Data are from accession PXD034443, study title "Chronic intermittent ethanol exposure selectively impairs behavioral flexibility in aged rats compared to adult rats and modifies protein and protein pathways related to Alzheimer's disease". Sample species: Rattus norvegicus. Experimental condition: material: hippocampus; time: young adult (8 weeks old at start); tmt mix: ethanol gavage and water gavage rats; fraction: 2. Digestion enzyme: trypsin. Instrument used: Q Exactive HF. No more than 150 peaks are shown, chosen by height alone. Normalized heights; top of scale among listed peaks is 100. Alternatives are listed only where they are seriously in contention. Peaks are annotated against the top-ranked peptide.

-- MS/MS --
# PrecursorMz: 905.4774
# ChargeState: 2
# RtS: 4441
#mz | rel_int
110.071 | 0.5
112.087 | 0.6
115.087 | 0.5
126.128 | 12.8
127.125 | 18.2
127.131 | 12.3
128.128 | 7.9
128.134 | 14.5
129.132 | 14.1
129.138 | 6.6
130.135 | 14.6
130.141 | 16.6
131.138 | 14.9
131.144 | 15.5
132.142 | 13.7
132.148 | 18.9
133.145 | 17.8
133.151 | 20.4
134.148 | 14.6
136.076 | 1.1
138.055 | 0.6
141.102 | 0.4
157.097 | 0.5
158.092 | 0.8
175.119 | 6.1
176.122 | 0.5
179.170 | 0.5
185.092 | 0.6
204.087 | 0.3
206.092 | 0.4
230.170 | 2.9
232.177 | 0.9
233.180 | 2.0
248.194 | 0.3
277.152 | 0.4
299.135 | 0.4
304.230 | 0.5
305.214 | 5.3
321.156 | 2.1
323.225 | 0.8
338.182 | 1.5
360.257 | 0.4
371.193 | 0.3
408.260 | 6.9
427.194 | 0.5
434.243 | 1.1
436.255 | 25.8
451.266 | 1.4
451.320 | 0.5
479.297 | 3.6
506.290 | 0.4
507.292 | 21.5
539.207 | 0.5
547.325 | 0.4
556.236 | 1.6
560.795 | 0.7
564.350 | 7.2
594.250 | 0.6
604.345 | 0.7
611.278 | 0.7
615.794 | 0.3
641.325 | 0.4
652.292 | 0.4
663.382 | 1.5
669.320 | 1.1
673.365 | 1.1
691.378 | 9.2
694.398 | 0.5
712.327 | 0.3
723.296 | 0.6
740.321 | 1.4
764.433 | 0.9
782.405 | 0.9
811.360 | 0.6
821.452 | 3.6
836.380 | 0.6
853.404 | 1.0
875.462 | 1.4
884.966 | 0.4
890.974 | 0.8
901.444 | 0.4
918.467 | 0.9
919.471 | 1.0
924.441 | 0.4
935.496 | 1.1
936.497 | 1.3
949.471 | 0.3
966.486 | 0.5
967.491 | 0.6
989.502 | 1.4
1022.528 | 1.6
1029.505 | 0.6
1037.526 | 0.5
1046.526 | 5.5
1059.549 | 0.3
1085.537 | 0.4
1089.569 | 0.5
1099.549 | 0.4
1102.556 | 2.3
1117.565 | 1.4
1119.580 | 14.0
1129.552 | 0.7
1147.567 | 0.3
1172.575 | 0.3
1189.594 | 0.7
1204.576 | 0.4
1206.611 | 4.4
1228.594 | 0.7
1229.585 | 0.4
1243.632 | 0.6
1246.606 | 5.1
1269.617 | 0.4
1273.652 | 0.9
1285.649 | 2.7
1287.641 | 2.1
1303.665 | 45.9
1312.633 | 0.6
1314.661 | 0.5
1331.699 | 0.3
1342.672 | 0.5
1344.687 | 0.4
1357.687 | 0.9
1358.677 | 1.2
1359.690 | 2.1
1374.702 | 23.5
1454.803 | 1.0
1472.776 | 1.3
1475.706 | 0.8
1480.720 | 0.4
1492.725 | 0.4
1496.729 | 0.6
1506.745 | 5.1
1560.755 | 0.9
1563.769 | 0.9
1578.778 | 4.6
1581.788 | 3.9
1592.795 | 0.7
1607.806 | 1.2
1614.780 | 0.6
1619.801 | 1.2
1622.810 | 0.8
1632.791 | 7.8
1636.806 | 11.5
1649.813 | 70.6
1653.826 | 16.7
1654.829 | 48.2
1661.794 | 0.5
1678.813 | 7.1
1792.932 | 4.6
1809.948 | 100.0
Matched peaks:
175.119	y1
338.182	y2
451.266	y3
564.350	y4
764.433	y6
821.452	y7
935.496	y8
1022.528	y9
1119.580	y10
1206.611	y11
1303.665	y12
1374.702	y13
436.255	b1
507.292	b2
604.345	b3
691.378	b4
875.462	b6
989.502	b7
1046.526	b8
1117.565	b9
1246.606	b10
1359.690	b11
1472.776	b12
158.092	y1-NH3
321.156	y2-NH3
434.243	y3-NH3
547.325	y4-NH3
918.467	y8-NH3
1102.556	y10-NH3
1189.594	y11-NH3
1285.649	y12-H2O
673.365	b4-H2O
1029.505	b8-NH3
1099.549	b9-H2O
1228.594	b10-H2O
1342.672	b11-NH3
408.260	a1
479.297	a2
663.382	a4
1089.569	a9
1331.699	a11
1809.948	precursor
157.097	internal PS-CO
185.092	internal PS
299.135	internal PSN
371.193	internal GAEL
427.194	internal PSNGA
556.236	internal PSNGAE
112.087	imm R-NH3
136.076	imm Y
305.214	tag ion
126.128	reporter ion
127.125	reporter ion
127.131	reporter ion
128.128	reporter ion
128.134	reporter ion
129.132	reporter ion
129.138	reporter ion
130.135	reporter ion
130.141	reporter ion
131.138	reporter ion
131.144	reporter ion
132.142	reporter ion
132.148	reporter ion
133.145	reporter ion
133.151	reporter ion
134.148	reporter ion
176.122	y1 iso1
936.497	y8 iso1
Peptide matches:
1. [TMTpro]-MAPSPSNGAELLYR: 0.99
Elemental formula: C73[13C]7H129N19[15N]2O24S
Calculated monoisotopic mass: 1808.9416 Da
Share of listed intensity explained: 71%
Bond coverage: 13 of 13
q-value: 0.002
Peptide ends: one end was not made by the enzyme
Order not shown by the fragments: none